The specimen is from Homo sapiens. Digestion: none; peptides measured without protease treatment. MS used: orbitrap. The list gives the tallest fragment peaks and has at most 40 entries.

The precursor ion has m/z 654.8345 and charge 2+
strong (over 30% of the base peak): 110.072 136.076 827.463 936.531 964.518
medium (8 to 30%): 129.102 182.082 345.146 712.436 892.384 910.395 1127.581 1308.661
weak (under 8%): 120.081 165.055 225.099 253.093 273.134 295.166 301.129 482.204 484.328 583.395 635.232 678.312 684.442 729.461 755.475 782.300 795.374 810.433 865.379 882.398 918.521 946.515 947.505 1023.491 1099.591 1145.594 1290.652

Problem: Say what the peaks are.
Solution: 182.08: y1, 345.15: y2, 482.20: y3, 484.33: b4, 583.40: b5, 712.44: b6, 827.46: b7, 964.52: b8, 1127.58: b9, 810.43: b7-NH3, 946.52: b8-H2O, 947.51: b8-NH3, 684.44: a6, 936.53: a8, 1099.59: a9, 1308.66: precursor, 225.10: int(DH-CO), 253.09: int(DH), 273.13: int(HY-CO), 301.13: int(HY), 110.07: imm. H, 136.08: imm. Y

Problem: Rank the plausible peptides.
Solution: RILTVEDHYY
ID confidence: very high, 99%

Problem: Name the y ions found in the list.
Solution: y1, y2 and y3.